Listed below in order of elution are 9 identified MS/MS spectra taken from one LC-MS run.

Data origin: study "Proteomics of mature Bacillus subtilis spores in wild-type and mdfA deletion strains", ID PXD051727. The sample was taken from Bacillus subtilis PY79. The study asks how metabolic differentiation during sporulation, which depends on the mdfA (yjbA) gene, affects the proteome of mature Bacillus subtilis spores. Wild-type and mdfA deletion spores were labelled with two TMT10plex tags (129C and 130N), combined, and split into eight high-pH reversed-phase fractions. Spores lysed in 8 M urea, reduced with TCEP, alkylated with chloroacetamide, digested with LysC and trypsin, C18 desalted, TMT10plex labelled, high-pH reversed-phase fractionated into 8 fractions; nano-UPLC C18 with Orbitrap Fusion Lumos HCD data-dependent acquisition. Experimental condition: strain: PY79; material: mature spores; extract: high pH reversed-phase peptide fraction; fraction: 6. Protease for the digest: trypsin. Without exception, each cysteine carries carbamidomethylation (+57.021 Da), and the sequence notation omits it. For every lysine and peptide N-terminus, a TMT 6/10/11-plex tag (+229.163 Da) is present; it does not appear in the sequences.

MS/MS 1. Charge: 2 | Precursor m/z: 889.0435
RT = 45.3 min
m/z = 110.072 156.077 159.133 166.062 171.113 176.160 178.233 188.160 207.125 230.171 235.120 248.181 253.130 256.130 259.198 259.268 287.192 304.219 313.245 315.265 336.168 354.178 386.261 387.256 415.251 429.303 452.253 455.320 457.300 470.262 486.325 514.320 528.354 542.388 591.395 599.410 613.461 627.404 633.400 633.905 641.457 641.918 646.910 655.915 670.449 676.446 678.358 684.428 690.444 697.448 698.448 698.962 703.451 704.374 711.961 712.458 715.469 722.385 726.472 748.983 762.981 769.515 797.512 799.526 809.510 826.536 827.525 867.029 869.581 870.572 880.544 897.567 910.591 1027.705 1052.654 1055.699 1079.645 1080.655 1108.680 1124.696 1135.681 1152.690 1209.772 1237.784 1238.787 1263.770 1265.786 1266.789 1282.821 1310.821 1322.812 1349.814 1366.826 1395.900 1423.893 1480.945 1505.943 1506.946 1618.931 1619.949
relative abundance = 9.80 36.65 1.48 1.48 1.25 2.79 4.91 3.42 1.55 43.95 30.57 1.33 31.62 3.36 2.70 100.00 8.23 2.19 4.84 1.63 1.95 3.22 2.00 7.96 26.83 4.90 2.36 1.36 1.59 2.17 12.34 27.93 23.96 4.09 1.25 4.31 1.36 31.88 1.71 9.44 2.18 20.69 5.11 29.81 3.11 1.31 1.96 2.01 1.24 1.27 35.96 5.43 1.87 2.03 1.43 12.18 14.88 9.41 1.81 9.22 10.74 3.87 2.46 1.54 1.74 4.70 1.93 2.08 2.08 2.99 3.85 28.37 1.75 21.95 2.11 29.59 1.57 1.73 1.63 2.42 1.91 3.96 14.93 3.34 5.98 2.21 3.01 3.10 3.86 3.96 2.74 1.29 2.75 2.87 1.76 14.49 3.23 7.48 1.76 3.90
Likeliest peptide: GQVLAKPGTITPH (very strong)
Peak assignments:
156.077  y1
253.130  y2
354.178  y3
722.385  y7
1079.645  y8
1263.770  y10
287.192  b1
415.251  b2
514.320  b3
627.404  b4
698.448  b5
1055.699  b6
528.354  b6 2+
1209.772  b8
1310.821  b9
655.915  b9 2+
712.458  b10 2+
762.981  b11 2+
235.120  y2-H2O
336.168  y3-H2O
704.374  y7-H2O
646.910  b9-H2O 2+
703.451  b10-H2O 2+
1506.946  b11-H2O
259.198  a1
387.256  a2
486.325  a3
599.410  a4
670.449  a5
1027.705  a6
1282.821  a9
256.130  internal PGT
429.303  internal AK
455.320  internal KP
470.262  internal PGTIT
542.388  internal LAK
641.457  internal VLAK
110.072  immonium H
230.171  cleaved tag
1080.655  y8 M+1

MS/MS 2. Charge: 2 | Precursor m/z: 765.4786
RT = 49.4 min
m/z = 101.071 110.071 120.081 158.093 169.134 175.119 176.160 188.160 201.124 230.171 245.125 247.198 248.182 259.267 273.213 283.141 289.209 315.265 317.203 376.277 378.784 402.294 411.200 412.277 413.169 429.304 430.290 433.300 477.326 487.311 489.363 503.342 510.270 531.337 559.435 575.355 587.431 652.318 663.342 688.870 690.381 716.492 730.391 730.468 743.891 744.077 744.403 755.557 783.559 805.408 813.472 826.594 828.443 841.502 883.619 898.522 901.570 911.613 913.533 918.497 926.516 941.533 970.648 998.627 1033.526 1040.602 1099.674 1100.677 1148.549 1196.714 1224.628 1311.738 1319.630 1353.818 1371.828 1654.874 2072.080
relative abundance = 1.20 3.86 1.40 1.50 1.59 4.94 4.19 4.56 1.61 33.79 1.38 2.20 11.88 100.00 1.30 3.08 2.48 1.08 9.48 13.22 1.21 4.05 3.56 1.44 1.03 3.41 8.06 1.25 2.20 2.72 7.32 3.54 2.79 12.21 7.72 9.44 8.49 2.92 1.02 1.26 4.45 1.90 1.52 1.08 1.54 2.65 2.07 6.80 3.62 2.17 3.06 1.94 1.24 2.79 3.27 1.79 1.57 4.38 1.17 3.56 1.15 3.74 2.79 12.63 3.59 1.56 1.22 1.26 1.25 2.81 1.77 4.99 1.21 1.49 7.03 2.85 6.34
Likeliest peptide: SLTPGQQVIK selected as M+1 (very strong)
Peak assignments:
376.277  y1
489.363  y2
716.492  y4
901.570  y6
998.627  y7
1099.674  y8
317.203  b1
430.290  b2
531.337  b3
813.472  b6
941.533  b7
1040.602  b8
412.277  b2-H2O
289.209  a1
402.294  a2
503.342  a3
913.533  a7
283.141  internal PGQ
411.200  internal PGQQ
510.270  internal PGQQV
101.071  immonium Q
230.171  cleaved tag
1100.677  y8 M+1

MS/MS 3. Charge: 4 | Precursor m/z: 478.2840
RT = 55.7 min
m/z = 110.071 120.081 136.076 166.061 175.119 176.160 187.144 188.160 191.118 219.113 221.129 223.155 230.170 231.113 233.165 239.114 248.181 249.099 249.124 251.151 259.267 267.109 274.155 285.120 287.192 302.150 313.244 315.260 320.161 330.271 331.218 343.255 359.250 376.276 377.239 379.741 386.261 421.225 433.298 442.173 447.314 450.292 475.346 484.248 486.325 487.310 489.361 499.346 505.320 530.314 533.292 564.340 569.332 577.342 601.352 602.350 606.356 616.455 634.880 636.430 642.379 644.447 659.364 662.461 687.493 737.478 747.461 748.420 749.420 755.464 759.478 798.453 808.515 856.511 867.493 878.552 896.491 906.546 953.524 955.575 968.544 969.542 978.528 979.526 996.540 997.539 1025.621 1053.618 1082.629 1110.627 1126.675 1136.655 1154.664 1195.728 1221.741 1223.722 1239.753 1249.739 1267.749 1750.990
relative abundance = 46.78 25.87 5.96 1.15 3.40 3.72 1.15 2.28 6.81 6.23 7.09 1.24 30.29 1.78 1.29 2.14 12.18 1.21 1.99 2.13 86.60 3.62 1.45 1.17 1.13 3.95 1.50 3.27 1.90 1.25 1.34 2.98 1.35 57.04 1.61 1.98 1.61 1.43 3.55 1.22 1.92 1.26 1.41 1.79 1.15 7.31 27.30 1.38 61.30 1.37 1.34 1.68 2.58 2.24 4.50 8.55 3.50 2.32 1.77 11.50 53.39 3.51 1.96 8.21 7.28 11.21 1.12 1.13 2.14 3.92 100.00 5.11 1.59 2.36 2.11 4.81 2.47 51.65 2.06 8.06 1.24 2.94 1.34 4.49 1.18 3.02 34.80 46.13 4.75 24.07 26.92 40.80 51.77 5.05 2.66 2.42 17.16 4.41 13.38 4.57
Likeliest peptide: GKDFFTLHEK selected as M+1 (very strong)
Peak assignments:
376.276  y1
505.320  y2
642.379  y3
755.464  y4
856.511  y5
287.192  b1
644.447  b2
759.478  b3
906.546  b4
1053.618  b5
1154.664  b6
1267.749  b7
359.250  y1-NH3
487.310  y2-H2O
1136.655  b6-H2O
1249.739  b7-H2O
616.455  a2
878.552  a4
1025.621  a5
1126.675  a6
1239.753  a7
221.129  internal FT-CO
223.155  internal LH-CO
231.113  internal FT-H2O
239.114  internal HE-CO
249.099  internal HE-H2O
249.124  internal FT
251.151  internal LH
267.109  internal HE
110.071  immonium H
120.081  immonium F
230.170  cleaved tag

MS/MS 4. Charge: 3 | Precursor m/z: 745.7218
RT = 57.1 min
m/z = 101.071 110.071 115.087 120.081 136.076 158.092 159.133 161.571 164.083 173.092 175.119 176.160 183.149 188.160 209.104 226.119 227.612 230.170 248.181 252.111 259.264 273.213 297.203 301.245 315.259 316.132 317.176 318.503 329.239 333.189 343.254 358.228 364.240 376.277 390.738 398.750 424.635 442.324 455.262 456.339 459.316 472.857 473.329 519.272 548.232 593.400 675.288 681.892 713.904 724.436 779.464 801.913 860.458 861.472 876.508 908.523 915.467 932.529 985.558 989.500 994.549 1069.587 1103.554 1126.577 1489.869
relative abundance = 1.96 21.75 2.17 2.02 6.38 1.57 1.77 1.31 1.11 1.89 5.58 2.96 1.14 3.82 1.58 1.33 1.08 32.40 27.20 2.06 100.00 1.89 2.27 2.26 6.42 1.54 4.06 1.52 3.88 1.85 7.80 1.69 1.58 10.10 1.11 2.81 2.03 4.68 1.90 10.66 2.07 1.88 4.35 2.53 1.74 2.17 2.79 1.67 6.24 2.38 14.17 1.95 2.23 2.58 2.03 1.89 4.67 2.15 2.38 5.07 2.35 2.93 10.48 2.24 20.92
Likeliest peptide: IIHADQSHNEDLLWASR selected as M+1 (very strong)
Peak assignments:
175.119  y1
333.189  y3
519.272  y4
860.458  y7
989.500  y8
1103.554  y9
343.254  b1
456.339  b2
593.400  b3
297.203  b3 2+
779.464  b5
994.549  b7
801.913  b12 2+
158.092  y1-NH3
315.259  a1
101.071  immonium Q
110.071  immonium H
230.170  cleaved tag

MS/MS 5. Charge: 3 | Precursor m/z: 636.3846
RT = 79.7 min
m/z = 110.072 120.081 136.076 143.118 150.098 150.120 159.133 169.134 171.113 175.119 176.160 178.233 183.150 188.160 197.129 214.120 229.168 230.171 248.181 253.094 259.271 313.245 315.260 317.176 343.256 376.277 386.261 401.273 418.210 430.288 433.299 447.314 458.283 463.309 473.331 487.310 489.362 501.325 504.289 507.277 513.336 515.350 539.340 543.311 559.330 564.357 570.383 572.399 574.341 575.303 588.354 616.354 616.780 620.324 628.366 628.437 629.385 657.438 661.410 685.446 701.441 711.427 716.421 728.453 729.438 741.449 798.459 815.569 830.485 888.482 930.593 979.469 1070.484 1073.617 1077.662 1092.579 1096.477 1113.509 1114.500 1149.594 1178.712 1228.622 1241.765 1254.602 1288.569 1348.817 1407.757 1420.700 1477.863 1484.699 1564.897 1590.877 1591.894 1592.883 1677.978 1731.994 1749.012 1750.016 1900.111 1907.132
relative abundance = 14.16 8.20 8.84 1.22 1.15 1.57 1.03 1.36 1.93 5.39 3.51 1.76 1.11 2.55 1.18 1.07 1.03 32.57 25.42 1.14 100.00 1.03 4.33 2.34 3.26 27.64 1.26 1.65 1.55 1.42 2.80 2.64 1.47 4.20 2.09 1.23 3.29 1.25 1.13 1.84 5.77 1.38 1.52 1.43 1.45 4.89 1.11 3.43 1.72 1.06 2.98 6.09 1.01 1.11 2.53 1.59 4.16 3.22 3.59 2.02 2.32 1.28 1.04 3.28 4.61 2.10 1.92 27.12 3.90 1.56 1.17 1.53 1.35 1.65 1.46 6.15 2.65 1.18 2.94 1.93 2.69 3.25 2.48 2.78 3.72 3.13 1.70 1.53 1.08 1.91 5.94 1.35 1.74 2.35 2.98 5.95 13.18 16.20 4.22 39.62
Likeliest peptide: LSEGITFN(deam)GLLKR (very strong)
Peak assignments:
175.119  y1
815.569  y5
930.593  y6
1077.662  y7
539.340  y7 2+
1178.712  y8
1348.817  y10
1477.863  y11
1564.897  y12
343.256  b1
430.288  b2
559.330  b3
616.354  b4
729.438  b5
830.485  b6
1092.579  b8
1149.594  b9
515.350  y2-NH3
628.437  y3-NH3
711.427  b5-H2O
315.260  a1
588.354  a4
701.441  a5
1907.132  prec
120.081  immonium F
230.171  cleaved tag

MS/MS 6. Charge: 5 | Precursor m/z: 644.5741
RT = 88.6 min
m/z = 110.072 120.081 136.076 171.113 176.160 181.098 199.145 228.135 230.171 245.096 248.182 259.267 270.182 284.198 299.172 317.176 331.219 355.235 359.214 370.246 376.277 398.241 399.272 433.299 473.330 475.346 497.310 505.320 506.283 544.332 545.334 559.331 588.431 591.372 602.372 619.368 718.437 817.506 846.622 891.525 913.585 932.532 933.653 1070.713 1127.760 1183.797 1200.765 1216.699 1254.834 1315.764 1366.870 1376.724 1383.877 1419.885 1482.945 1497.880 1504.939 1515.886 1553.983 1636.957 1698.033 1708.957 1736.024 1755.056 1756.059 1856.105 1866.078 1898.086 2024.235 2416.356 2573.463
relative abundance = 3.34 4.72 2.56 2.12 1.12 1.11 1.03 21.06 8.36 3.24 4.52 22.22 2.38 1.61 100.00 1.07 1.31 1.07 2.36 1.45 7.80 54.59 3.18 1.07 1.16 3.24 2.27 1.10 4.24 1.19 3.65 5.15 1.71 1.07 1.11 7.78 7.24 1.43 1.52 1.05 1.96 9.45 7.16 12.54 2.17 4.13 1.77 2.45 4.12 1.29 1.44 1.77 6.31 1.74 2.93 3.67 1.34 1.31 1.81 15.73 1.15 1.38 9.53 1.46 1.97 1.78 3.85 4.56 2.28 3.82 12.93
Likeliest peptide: EFIVVDPM(ox)LATGGSAVEAIHSLKK selected as M+3 (very strong)
Peak assignments:
376.277  y1
846.622  y3
933.653  y4
1070.713  y5
1183.797  y6
1254.834  y7
1383.877  y8
1482.945  y9
1553.983  y10
1698.033  y12
1755.056  y13
1856.105  y14
359.214  b1
506.283  b2
619.368  b3
718.437  b4
817.506  b5
932.532  b6
331.219  a1
591.372  a3
110.072  immonium H
120.081  immonium F
230.171  cleaved tag
1756.059  y13 M+1

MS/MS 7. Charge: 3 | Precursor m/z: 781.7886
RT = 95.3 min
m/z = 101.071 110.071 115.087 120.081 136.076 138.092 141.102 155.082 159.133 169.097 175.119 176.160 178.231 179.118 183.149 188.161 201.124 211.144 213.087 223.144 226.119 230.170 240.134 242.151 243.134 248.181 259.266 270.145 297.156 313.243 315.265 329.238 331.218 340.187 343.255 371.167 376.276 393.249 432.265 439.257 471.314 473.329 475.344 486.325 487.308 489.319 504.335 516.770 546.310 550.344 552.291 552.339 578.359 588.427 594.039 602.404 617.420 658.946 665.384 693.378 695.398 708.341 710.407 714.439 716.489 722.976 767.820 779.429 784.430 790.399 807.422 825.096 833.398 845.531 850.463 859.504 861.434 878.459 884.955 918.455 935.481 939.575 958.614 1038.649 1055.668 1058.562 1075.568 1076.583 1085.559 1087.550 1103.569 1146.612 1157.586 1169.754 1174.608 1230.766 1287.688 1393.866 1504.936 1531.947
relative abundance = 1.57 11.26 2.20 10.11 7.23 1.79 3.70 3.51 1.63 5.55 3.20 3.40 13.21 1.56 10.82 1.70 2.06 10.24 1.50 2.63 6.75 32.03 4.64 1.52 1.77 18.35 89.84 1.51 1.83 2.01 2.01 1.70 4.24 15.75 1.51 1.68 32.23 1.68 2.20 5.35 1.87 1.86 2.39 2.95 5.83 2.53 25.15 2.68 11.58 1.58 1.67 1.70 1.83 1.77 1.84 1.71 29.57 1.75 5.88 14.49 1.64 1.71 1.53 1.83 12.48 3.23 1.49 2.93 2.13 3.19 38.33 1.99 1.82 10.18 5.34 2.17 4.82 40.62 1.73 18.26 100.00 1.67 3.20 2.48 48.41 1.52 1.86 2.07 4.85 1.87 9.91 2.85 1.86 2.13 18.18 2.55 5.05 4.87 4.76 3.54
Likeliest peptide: TTNFNAGPAALPLEVLQK selected as M+1 (very strong)
Peak assignments:
376.276  y1
504.335  y2
617.420  y3
716.489  y4
845.531  y5
958.614  y6
1055.668  y7
331.218  b1
432.265  b2
546.310  b3
693.378  b4
807.422  b5
878.459  b6
935.481  b7
1103.569  b9
1174.608  b10
1287.688  b11
486.325  y2-H2O
487.308  y2-NH3
1038.649  y7-NH3
790.399  b5-NH3
861.434  b6-NH3
918.455  b7-NH3
1085.559  b9-H2O
1157.586  b10-NH3
665.384  a4
779.429  a5
850.463  a6
1075.568  a9
1146.612  a10
141.102  internal PA-CO
155.082  internal GP
169.097  internal PA
183.149  internal LP-CO
211.144  internal LP
226.119  internal AGP
240.134  internal PAA
242.151  internal LQ
243.134  internal LE
297.156  internal AGPA
340.187  internal PLE
439.257  internal PLEV
552.339  internal PLEVL
101.071  immonium Q
120.081  immonium F
230.170  cleaved tag

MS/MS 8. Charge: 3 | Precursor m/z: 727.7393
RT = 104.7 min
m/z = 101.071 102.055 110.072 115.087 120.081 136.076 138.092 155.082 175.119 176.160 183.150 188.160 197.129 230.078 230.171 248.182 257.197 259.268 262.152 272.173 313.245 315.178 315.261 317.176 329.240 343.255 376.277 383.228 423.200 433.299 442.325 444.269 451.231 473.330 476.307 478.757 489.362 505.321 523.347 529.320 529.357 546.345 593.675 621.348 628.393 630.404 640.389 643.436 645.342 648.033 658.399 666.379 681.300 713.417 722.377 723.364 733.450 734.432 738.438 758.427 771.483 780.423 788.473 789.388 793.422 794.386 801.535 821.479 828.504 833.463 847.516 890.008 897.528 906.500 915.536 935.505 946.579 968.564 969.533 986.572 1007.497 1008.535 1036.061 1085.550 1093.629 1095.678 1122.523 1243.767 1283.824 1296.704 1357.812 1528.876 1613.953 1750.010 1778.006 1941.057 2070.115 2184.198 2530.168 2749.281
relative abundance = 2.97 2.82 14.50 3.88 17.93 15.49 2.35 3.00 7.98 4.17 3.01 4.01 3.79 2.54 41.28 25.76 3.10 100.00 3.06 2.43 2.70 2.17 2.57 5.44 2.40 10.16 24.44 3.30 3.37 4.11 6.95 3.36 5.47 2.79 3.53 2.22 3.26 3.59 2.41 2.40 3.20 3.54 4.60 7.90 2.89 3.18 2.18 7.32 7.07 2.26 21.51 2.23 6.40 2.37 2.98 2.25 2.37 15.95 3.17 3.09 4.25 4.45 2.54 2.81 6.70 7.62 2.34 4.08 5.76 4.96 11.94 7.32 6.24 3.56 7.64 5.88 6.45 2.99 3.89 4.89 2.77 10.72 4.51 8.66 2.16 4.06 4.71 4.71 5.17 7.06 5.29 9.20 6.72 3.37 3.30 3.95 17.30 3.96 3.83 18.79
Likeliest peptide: IYDLIVLNNVLGGSMSSR selected as M+1 (strong) or IYDLIVLN(deam)NVLGGSMSSR (very weak)
Peak assignments, assuming the first:
175.119  y1
262.152  y2
681.300  y7
794.386  y8
1007.497  y10
343.255  b1
621.348  b3
734.432  b4
847.516  b5
946.579  b6
1613.953  b13
315.261  a1
136.076  immonium Y
230.171  cleaved tag

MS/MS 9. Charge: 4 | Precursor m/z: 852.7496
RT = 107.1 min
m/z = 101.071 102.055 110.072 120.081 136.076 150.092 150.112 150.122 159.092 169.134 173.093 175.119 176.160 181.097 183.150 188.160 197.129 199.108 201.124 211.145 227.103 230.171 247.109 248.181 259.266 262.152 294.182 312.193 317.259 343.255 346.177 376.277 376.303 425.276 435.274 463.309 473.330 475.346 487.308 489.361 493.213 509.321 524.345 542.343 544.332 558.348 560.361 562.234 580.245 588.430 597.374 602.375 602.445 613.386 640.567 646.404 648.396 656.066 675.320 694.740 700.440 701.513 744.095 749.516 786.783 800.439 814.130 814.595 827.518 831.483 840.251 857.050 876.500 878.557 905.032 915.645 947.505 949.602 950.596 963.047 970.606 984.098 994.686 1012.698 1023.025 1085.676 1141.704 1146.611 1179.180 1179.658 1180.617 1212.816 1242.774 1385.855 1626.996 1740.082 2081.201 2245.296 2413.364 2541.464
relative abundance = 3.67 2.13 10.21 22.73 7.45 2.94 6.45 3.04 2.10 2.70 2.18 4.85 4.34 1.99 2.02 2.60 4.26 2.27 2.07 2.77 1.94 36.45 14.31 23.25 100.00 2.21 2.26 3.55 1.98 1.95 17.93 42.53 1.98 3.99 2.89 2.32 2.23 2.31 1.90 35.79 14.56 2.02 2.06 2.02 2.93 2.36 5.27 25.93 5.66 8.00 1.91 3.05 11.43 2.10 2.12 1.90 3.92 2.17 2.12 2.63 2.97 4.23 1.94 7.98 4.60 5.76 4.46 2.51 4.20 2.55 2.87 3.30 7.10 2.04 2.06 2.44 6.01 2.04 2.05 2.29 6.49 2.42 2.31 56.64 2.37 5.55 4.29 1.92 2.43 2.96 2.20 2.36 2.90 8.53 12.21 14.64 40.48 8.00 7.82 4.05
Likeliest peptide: RIIEQTIGEKLPEDFQTAEFLLK selected as M+2 (strong)
Peak assignments:
376.277  y1
489.361  y2
602.445  y3
749.516  y4
878.557  y5
949.602  y6
435.274  b5 2+
542.343  b7 2+
1626.996  b10
1740.082  b11
656.066  b13 3+
2081.201  b14
544.332  internal GEK
101.071  immonium Q
102.055  immonium E
120.081  immonium F
230.171  cleaved tag